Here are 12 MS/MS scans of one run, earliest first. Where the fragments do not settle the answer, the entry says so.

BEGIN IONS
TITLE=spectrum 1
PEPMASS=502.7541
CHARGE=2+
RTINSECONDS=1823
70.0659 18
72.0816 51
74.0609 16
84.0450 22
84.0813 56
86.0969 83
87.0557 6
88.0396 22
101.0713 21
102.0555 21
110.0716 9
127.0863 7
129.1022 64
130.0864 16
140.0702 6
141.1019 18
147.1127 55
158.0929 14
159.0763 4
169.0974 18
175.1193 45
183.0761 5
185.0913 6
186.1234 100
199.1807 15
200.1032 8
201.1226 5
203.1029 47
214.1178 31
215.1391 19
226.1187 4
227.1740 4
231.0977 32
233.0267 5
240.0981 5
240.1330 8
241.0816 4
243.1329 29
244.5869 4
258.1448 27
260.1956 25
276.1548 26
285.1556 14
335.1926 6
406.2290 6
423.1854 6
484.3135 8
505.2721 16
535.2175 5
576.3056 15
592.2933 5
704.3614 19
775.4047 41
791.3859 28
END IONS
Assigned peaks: 72.0816 = V immonium, 74.0609 = T immonium, 84.0450 = Q-NH3 immonium, 84.0813 = K-NH3 immonium, 87.0557 = a1, 88.0396 = D immonium, 101.0713 = Q immonium, 129.1022 = y1-H2O, 130.0864 = y1-NH3, 147.1127 = y1, 186.1234 = a2, 214.1178 = b2, 285.1556 = b3, 335.1926 = y3, 406.2290 = y4, 592.2933 = y6, 791.3859 = y8
Assignment: NVAQADASTK, almost certain, 99%
Formula: C40H69N13O17
Error: +0.2 ppm
Stretches of unproven order: N1-V2, A5-D6, S8-T9

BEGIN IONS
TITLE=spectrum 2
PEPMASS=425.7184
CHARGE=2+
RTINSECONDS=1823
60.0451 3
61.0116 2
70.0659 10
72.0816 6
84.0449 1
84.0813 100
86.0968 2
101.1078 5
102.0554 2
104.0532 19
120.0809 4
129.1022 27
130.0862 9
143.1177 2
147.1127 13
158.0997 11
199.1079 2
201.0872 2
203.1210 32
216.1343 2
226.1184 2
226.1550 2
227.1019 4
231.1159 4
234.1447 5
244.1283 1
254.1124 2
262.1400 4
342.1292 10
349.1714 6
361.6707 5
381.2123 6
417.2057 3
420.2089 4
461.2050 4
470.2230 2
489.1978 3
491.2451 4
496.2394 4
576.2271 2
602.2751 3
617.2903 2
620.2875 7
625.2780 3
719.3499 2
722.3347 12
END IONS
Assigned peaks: 60.0451 = S immonium, 70.0659 = P immonium, 84.0449 = E-H2O immonium, 84.0813 = K-NH3 immonium, 101.1078 = a1, 102.0554 = E immonium, 120.0809 = F immonium, 129.1022 = y1-H2O, 130.0862 = y1-NH3, 147.1127 = y1, 216.1343 = y2-H2O, 226.1550 = b2, 227.1019 = b4-NH3++, 234.1447 = y2, 342.1292 = int. PED, 361.6707 = y6++, 381.2123 = y3, 417.2057 = precursor-NH3++, 470.2230 = b4, 489.1978 = int. PEDF, 496.2394 = y4, 576.2271 = int. PEDFS, 617.2903 = b5, 625.2780 = y5, 722.3347 = y6
Assignment: KPEDFSK, almost certain, 99%
Formula: C38H59N9O13
Error: -1.2 ppm
Stretches of unproven order: none

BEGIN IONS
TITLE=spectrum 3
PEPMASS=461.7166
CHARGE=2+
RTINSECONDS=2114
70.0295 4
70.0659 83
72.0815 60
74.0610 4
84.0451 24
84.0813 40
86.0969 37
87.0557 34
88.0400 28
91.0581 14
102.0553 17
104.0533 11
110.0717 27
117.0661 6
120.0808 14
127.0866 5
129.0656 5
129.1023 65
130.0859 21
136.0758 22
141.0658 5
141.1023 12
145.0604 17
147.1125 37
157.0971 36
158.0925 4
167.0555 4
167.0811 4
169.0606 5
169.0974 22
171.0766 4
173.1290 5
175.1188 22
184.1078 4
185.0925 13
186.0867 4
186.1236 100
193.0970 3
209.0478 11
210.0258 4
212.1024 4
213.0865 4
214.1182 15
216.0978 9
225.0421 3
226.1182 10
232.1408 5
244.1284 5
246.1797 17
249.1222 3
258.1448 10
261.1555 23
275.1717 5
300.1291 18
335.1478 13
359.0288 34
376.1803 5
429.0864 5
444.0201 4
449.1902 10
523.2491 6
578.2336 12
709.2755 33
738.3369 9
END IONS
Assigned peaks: 70.0659 = P immonium, 74.0610 = T immonium, 84.0813 = K-NH3 immonium, 87.0557 = N immonium, 88.0400 = D immonium, 120.0808 = F immonium, 129.1023 = y1-H2O, 130.0859 = y1-NH3, 147.1125 = y1, 157.0971 = a2, 167.0811 = b2-H2O, 185.0925 = b2, 244.1284 = y2-NH3, 261.1555 = y2, 376.1803 = y3, 523.2491 = y4, 738.3369 = y6
Assignment: SPNTFDNK, almost certain, 99%
Formula: C39H59N11O15
Error: -0.6 ppm
Stretches of unproven order: S1-P2, N3-T4

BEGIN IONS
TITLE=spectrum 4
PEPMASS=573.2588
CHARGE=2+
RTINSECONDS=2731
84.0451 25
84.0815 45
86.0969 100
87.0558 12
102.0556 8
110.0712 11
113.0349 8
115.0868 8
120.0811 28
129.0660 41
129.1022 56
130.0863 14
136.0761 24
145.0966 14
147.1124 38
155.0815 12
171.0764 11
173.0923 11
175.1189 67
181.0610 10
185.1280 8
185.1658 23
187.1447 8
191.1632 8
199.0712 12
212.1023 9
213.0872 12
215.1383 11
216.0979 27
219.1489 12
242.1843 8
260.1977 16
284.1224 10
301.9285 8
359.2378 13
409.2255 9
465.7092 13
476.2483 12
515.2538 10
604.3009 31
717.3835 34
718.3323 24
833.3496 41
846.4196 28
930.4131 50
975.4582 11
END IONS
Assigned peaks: 84.0451 = E-H2O immonium, 86.0969 = L/I immonium, 87.0558 = N immonium, 102.0556 = E immonium, 175.1189 = y1, 199.0712 = b2-NH3, 216.0979 = b2, 359.2378 = y3, 465.7092 = y8++, 718.3323 = y6, 833.3496 = y7, 930.4131 = y8
Assignment: TNPDDEDALR, almost certain, 99%
Formula: C45H72N14O21
Error: +3.0 ppm
Stretches of unproven order: T1-N2, D5-D7, A8-L9

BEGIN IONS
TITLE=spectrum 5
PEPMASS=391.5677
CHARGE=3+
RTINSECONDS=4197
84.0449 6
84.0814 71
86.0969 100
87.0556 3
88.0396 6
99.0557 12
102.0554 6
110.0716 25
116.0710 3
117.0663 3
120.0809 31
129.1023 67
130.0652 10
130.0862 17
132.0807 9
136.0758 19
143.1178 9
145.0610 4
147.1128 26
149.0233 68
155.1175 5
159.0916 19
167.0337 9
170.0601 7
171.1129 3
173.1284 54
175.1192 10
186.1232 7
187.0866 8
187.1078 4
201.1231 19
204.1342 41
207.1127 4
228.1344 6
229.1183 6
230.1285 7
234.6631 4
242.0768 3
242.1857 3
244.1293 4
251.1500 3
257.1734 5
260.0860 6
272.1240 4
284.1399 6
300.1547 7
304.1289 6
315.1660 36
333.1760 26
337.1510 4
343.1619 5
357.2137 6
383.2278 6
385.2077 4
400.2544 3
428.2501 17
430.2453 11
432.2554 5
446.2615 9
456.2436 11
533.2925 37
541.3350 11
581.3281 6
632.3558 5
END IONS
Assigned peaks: 84.0449 = E-H2O immonium, 84.0814 = K-NH3 immonium, 86.0969 = L/I immonium, 88.0396 = D immonium, 102.0554 = E immonium, 129.1023 = y1-H2O, 130.0862 = y1-NH3, 147.1128 = y1, 186.1232 = y2-H2O, 187.1078 = y2-NH3, 204.1342 = y2, 242.1857 = b2, 300.1547 = int. DLA, 315.1660 = y3-H2O, 333.1760 = y3, 357.2137 = b3, 428.2501 = y4-H2O, 446.2615 = y4, 533.2925 = y5, 541.3350 = b5, 632.3558 = y6
Assignment: IKDLAVSIEGK, almost certain, 98%
Formula: C52H93N13O17
Error: +0.0 ppm
Stretches of unproven order: I1-K2, L4-A5

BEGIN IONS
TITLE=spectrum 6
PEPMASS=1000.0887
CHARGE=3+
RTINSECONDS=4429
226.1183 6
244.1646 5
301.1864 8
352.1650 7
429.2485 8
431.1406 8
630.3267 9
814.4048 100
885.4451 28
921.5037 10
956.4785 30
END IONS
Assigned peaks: 226.1183 = int. AGP, 244.1646 = y2, 301.1864 = y3, 429.2485 = y5, 431.1406 = int. AEDD, 630.3267 = y8, 814.4048 = y10, 885.4451 = y11, 956.4785 = y12
Assignment: MYQGGAGPDMGGAGAGAAEDDYAAPSGGSGAGPK, about even, 60%

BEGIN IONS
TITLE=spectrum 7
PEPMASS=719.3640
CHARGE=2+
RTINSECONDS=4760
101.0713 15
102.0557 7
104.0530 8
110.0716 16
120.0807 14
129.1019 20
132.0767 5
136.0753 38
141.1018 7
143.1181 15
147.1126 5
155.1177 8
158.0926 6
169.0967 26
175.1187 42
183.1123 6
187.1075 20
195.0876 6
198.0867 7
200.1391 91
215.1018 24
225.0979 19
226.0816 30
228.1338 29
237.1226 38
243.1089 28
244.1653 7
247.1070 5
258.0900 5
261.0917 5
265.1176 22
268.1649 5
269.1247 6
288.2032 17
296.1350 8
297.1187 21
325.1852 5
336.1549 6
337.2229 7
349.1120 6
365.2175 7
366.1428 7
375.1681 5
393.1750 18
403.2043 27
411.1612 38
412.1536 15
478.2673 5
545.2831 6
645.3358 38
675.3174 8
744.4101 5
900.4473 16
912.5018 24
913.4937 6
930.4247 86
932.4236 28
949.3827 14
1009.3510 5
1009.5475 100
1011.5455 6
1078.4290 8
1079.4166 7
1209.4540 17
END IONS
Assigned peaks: 101.0713 = a1, 102.0557 = E immonium, 104.0530 = M immonium, 158.0926 = y1-NH3, 175.1187 = y1, 225.0979 = b2-H2O, 226.0816 = b2-NH3, 243.1089 = b2, 268.1649 = int. PAV, 288.2032 = y2, 296.1350 = b3-H2O, 297.1187 = b3-NH3, 365.2175 = int. PPAV, 411.1612 = b4-H2O, 412.1536 = b4-NH3, 645.3358 = y5, 744.4101 = y6, 912.5018 = y8, 1009.5475 = y9
Assignment: QNADPPAVPMEIR, almost certain, 99%
Formula: C61H100N18O20S
Error: +3.6 ppm
Stretches of unproven order: Q1-N2, A3-D4, P6-A7, P9-E11

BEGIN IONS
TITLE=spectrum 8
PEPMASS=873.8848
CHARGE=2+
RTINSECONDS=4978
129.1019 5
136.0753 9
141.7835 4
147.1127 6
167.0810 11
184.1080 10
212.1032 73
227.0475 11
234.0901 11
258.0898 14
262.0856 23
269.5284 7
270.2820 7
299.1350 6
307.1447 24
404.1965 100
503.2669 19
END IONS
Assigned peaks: 129.1019 = y1-H2O, 136.0753 = Y immonium, 147.1127 = y1, 184.1080 = int. PN-CO, 212.1032 = int. PN, 234.0901 = a2, 258.0898 = int. C(cam)P, 262.0856 = b2, 299.1350 = int. PNS, 307.1447 = y2, 404.1965 = y3, 503.2669 = y4
Assignment: TC(cam)PNPNSFYYVPC(cam)K, highly likely, 90%
Formula: C78H111N19O23S2
Error: +0.5 ppm
Stretches of unproven order: T1-C2, P3-Y10

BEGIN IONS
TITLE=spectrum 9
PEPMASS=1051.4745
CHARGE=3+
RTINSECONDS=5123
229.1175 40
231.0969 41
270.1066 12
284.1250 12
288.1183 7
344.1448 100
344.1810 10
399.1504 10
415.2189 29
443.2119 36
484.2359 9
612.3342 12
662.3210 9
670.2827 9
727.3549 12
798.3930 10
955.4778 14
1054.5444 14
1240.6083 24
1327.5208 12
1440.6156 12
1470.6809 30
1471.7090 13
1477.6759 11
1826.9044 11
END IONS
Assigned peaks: 229.1175 = b2, 231.0969 = int. ET, 270.1066 = int. ADT-H2O, 284.1250 = int. PAD, 288.1183 = int. ADT, 344.1448 = b3, 344.1810 = int. TEI, 415.2189 = a4, 443.2119 = b4, 662.3210 = b13-H2O++, 955.4778 = b9, 1054.5444 = b10, 1240.6083 = b12, 1327.5208 = y12, 1440.6156 = y13, 1470.6809 = b14
Assignment: VEDVKPADTVGETEIELDTDNKSDDTETS, highly likely, 90%
Formula: C128H206N32O60
Error: -1.1 ppm
Stretches of unproven order: V1-E2, K5-T9, G11-E12, T13-E14, I15-E16, D18-S29

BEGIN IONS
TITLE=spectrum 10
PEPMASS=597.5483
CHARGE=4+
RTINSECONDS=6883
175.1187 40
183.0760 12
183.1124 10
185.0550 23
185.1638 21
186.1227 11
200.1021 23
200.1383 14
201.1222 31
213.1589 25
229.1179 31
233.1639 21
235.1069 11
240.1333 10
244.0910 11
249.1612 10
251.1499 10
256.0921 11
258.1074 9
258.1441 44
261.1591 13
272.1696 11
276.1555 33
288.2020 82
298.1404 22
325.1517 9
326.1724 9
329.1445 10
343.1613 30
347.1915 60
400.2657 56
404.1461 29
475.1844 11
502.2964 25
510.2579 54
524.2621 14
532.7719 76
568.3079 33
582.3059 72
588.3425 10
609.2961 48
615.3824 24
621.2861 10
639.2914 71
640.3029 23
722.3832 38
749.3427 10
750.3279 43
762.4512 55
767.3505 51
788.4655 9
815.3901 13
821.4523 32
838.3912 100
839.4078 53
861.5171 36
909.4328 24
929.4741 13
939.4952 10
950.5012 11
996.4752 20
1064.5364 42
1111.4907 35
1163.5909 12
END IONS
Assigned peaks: 185.1638 = int. LV-CO, 200.1021 = int. AQ, 201.1222 = int. DL-CO, 213.1589 = int. LV, 229.1179 = int. DL, 235.1069 = int. YA, 244.0910 = int. EN, 251.1499 = int. LH, 258.1074 = int. QE, 258.1441 = y2-H2O, 276.1555 = y2, 325.1517 = int. VEN-H2O, 329.1445 = int. AQE, 343.1613 = int. VEN, 347.1915 = y3, 510.2579 = y4, 524.2621 = b9-NH3++, 532.7719 = b9++, 582.3059 = b10++, 609.2961 = b5, 621.2861 = y5-H2O, 639.2914 = y5, 722.3832 = b6, 749.3427 = y6-H2O, 750.3279 = y6-NH3, 767.3505 = y6, 821.4523 = b7, 838.3912 = y7, 909.4328 = y8, 950.5012 = b8, 996.4752 = y9, 1064.5364 = b9, 1111.4907 = y10, 1163.5909 = b10
Assignment: KDDLHLVENVLDSAAQEYAEK, almost certain, 99%
Formula: C103H163N27O38
Error: -0.5 ppm
Stretches of unproven order: K1-H5, E20-K21

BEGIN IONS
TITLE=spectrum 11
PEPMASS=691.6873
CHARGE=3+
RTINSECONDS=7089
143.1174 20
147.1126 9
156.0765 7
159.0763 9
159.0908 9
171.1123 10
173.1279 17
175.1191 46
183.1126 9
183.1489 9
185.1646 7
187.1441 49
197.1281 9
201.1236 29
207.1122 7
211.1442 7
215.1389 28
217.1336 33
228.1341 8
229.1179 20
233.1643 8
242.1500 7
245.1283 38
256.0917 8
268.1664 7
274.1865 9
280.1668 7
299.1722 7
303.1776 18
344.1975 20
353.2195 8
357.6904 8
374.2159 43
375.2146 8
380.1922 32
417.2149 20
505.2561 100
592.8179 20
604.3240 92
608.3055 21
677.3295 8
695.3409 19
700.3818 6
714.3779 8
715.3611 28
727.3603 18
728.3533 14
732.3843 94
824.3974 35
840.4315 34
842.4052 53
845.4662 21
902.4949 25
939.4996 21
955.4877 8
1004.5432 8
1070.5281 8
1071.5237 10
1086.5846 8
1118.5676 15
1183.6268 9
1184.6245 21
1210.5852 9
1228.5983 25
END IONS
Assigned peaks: 143.1174 = int. GL-CO, 159.0763 = int. TG, 171.1123 = int. GL, 175.1191 = y1, 201.1236 = int. LD-CO, 215.1389 = a2, 228.1341 = int. QV, 229.1179 = int. LD, 242.1500 = int. LQ, 299.1722 = int. GLQ, 303.1776 = y2, 374.2159 = y3, 380.1922 = b3, 505.2561 = y4, 604.3240 = y5, 608.3055 = b5, 677.3295 = b6-H2O, 695.3409 = b6, 715.3611 = y6-NH3, 732.3843 = y6, 824.3974 = b7-H2O, 842.4052 = b7, 845.4662 = y7, 902.4949 = y8, 955.4877 = b8, 1070.5281 = b9, 1071.5237 = b9 iso1, 1118.5676 = y10, 1210.5852 = b11-H2O, 1228.5983 = b11
Assignment: LEHLDSFIDTGLQVMAQR, almost certain, 99%
Formula: C90H145N25O29S
Error: +1.9 ppm
Stretches of unproven order: L1-H3, L4-D5

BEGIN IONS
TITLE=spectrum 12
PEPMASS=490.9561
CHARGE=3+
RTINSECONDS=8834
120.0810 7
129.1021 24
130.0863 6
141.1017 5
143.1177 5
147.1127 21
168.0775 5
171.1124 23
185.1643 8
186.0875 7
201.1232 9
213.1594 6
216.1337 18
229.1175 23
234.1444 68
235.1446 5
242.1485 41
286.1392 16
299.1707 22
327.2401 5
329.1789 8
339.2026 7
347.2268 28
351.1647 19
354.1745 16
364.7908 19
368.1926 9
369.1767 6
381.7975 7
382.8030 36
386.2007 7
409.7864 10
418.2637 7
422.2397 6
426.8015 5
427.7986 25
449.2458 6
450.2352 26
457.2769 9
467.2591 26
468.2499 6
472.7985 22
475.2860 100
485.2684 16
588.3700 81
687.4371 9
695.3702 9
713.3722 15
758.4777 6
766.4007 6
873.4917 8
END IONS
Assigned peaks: 129.1021 = y1-H2O, 130.0863 = y1-NH3, 143.1177 = int. GL-CO, 147.1127 = y1, 168.0775 = b2-H2O, 171.1124 = int. GL, 185.1643 = int. VI-CO, 186.0875 = b2, 201.1232 = y4-NH3++, 213.1594 = int. VI, 216.1337 = y2-H2O, 229.1175 = int. ID, 234.1444 = y2, 242.1485 = int. IGA, 286.1392 = int. DAV, 299.1707 = b3, 329.1789 = int. GALS, 347.2268 = y3, 368.1926 = b4-H2O, 369.1767 = b4-NH3, 386.2007 = b4, 418.2637 = y4, 457.2769 = y5-H2O, 467.2591 = b5-H2O, 468.2499 = b5-NH3, 475.2860 = y5, 485.2684 = b5, 588.3700 = y6, 687.4371 = y7, 695.3702 = b7-H2O, 713.3722 = b7, 758.4777 = y8, 766.4007 = b8-H2O, 873.4917 = y9
Assignment: QGLSVIDAVIGALSK, almost certain, 99%
Formula: C65H115N17O21
Error: +0.8 ppm
Stretches of unproven order: Q1-G2

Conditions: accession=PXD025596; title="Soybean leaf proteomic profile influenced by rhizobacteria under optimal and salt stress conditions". The biological material was derived from Glycine max. Soybean seeds were inoculated with the rhizobacteria Rhizobium sp. SL42, Hydrogenophaga sp. SL48, or both, with or without Bradyrhizobium japonicum, and grown under optimal or 150 mM NaCl conditions. Leaf proteomes were compared between inoculated and control plants to study growth promotion and salt stress responses. The sample: material: leaf; setting: growth chamber, vermiculite; time: 28 days after planting. The digestion used trypsin. Which instrument? Q Exactive HF.